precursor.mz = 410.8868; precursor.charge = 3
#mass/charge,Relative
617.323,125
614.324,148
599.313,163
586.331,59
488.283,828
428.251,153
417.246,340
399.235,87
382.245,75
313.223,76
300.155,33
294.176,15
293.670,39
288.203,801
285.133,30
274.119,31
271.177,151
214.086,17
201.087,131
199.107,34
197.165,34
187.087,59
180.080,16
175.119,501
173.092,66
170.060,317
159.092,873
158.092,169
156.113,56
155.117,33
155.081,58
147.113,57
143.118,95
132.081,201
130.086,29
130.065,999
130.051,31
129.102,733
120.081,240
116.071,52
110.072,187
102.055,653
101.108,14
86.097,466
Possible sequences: {"KLADWEAELR": 0.99}
PTMs: none
Elemental formula: C55H87N15O17
Precursor mass error: -1.5 ppm
Cleavages seen: 7 of 9
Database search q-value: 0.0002
Observed mass: 1229.639 Da
Stretches of unproven order: K1-A3
Peak identities: imm(W) 159.092 | y4 488.283 | y2 288.203 | imm(E) 102.055 | y1 175.119 | imm(L/I) 86.097 | y3 417.246 | y1-17 158.092 | y5-18 599.313 | b4 428.251 | y2-17 271.177 | b5 614.324 | internal EA 201.087 | y5 617.323 | y3-18 399.235 | b3 313.223 | internal EA-28 173.092 | a5 586.331 | internal LAD 300.155 | a1 101.108

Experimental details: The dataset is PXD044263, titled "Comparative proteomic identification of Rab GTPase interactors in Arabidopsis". The sample material stems from Arabidopsis thaliana. Conditions of this sample: strain: Col-0; material: roots; treatment: naphthyl acetic acid; dose: 5 µM; time: 3 days after treatment (17 days growth); medium: 0.3x Murashige and Skoog, 1% sucrose, liquid; extract: anti-GFP co-immunoprecipitation of crosslinked microsomes. Digestion protease: trypsin. The instrument in this experiment was Q Exactive.